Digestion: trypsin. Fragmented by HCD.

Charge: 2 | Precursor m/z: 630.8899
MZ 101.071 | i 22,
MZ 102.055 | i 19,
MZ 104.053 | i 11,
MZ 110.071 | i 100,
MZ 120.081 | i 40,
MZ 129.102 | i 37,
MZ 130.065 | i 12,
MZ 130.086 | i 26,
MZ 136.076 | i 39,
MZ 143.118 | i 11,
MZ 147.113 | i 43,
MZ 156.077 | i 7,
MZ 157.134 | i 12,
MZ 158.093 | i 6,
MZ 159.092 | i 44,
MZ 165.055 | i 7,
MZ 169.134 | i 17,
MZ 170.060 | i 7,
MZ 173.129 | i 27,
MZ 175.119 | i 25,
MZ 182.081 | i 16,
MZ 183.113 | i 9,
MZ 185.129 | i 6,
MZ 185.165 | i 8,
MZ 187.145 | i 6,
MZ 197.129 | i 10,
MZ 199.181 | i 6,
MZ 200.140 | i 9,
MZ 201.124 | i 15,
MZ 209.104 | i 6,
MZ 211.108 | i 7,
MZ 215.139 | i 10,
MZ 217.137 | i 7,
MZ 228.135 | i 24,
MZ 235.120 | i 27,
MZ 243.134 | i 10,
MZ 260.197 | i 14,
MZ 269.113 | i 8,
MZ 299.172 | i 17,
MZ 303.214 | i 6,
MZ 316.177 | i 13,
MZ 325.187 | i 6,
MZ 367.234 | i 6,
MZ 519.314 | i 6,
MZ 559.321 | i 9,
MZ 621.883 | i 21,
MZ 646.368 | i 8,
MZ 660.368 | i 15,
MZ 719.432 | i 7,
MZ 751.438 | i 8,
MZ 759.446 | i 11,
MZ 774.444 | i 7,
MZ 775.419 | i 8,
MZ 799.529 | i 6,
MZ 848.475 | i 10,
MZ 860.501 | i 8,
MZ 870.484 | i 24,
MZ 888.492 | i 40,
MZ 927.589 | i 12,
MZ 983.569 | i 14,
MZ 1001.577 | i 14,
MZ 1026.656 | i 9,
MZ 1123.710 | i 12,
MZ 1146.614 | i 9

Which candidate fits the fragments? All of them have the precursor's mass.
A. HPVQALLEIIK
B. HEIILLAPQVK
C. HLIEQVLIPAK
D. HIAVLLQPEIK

HPVQALLEIIK, choice A. Matching b and y ions: 11 for A, 3 for B, 2 for C and 4 for D.

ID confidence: very high, 99%
Peak labels:
m/z 101.071: immonium Q
m/z 102.055: immonium E
m/z 110.071: immonium H
m/z 129.102: y_1-H2O
m/z 130.086: y_1-NH3
m/z 147.113: y_1
m/z 235.120: b_2
m/z 260.197: y_2
m/z 299.172: internal VQA
m/z 316.177: b_3-H2O
m/z 325.187: internal PVQ
m/z 621.883: precursor-H2O++
m/z 646.368: b_6
m/z 759.446: b_7
m/z 799.529: y_7
m/z 860.501: a_8
m/z 870.484: b_8-H2O
m/z 888.492: b_8
m/z 927.589: y_8
m/z 983.569: b_9-H2O
m/z 1001.577: b_9
m/z 1026.656: y_9
m/z 1123.710: y_10